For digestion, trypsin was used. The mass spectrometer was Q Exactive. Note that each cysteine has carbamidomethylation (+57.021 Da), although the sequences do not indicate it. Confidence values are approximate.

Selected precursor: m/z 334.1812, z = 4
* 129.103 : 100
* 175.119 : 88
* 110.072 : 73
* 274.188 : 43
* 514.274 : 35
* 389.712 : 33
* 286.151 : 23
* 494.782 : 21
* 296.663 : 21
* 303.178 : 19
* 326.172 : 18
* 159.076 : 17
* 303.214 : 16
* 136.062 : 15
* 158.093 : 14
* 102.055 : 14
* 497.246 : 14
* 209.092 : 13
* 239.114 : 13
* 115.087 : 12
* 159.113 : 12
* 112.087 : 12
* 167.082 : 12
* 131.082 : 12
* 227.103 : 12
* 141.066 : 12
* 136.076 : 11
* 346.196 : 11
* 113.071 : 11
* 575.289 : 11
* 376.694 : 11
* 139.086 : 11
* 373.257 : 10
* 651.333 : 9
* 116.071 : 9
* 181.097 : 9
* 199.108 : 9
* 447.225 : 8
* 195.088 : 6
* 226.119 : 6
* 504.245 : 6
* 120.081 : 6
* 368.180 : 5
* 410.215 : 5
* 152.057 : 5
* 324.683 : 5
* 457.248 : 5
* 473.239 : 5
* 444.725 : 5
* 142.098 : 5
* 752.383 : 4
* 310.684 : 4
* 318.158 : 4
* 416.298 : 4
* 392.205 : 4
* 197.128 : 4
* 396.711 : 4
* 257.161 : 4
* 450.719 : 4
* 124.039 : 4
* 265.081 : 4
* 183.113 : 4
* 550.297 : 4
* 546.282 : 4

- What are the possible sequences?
  NKPEITHGGPQR 99%

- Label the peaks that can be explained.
  y1 175.119 | Imm-H 110.072 | y5 514.274 | y2-NH3 286.151 | y2 303.178 | y6++ 326.172 | y1-NH3 158.093 | Imm-E 102.055 | y5-NH3 497.246 | Imm-R-NH3 112.087 | b2-H2O++ 113.071 | y7++ 376.694 | y6 651.333 | b2-NH3 226.119 | y7-NH3++ 368.180 | y4 457.248 | y7 752.383 | y10++ 546.282

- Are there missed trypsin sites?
  No missed cleavages.

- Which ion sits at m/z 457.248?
  Identity of m/z 457.248: y4 - the last 4 residues (GPQR), charge 1+.

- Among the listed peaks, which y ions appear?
  y1, y2, y4, y5, y6, y7 and y10.